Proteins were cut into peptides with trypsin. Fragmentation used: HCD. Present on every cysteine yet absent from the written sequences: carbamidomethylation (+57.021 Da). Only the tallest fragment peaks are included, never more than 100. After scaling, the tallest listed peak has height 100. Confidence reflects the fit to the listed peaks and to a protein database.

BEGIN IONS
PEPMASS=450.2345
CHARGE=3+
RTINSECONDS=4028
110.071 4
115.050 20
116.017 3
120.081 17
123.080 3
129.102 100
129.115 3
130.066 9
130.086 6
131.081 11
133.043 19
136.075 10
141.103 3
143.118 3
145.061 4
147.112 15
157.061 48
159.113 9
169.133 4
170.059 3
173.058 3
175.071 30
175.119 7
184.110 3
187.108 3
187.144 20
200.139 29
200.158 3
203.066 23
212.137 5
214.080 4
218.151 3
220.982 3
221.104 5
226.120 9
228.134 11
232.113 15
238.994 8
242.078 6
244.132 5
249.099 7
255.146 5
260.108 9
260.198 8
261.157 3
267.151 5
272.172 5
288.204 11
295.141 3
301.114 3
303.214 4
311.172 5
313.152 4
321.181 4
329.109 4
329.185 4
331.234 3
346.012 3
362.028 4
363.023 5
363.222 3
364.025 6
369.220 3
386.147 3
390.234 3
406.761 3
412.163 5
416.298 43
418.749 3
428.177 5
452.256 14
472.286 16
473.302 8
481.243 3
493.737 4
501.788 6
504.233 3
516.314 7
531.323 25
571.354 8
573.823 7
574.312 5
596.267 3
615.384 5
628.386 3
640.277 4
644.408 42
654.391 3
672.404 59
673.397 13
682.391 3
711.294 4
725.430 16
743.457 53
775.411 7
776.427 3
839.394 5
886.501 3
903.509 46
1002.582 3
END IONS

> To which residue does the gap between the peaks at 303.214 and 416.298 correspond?
Here the gap is 113.084, a match for leucine or isoleucine (L/I) with its residue mass of 113.084.

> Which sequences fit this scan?
SDGSVCVLDLRK
Confidence in the match: 0.99

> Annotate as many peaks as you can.
129.10: y1-H2O, 129.12: Imm-R, 130.09: y1-NH3, 133.04: Imm-C(cam), 147.11: y1, 175.07: a2, 200.14: y3-NH3(2+), 203.07: b2, 226.12: internal-GSV-H2O, 242.08: b3-H2O, 244.13: internal-GSV, 303.21: y2, 329.11: b4-H2O, 416.30: y3, 428.18: b5-H2O, 452.26: y7(2+), 501.79: y8(2+), 531.32: y4, 573.82: y10(2+), 644.41: y5, 903.51: y7, 1002.58: y8

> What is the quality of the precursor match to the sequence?
We calculate m/z 450.2345, so the error is 0.0 ppm.

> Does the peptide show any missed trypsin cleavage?
The number of missed sites is 1: after R11.

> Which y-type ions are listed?
y1, y2, y3, y4, y5, y7, y8 and y10.